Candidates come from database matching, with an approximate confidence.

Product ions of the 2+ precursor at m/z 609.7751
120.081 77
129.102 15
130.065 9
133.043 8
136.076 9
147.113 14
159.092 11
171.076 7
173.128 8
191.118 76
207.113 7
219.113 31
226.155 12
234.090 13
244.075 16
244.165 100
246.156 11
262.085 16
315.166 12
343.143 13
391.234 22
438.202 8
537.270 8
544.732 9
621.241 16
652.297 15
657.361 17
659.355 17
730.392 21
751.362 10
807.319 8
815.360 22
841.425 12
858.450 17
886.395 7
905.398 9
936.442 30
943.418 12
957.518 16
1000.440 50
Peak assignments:
mz,ion
147.113,y1+ +K
438.202,y4+ +M(ox)GS
537.270,y5+ +V
652.297,y6+ +D
815.360,y7+ +Y
886.395,y8+ +A
943.418,y9+ +G
1000.440,y10+ +G
219.113,b2+ +AF
129.102,y1-H2O+
751.362,y7-CH4SO+
936.442,y10-CH4SO+
191.118,a2+
120.081,immonium F
136.076,immonium Y
Possible peptides:
1. AFGGAYDVM(ox)GSK (very high, 99%)
Chemical formula: C53H79N13O18S
Precursor mass error: -2.5 ppm
Explained intensity: 48%
Neutral mass: 1217.536 Da
Probable co-eluting peptide: C(cam)TVQAGLMNPK, 2+, precursor 609.80. Ions: y2+ 244.165, b2+ 262.085, y6+ 659.355, y7+ 730.392, y8+ 858.450, y9+ 957.518

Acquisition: The enzyme used for digestion was trypsin. Note that the data were acquired on Orbitrap Exploris 480 with HCD fragmentation.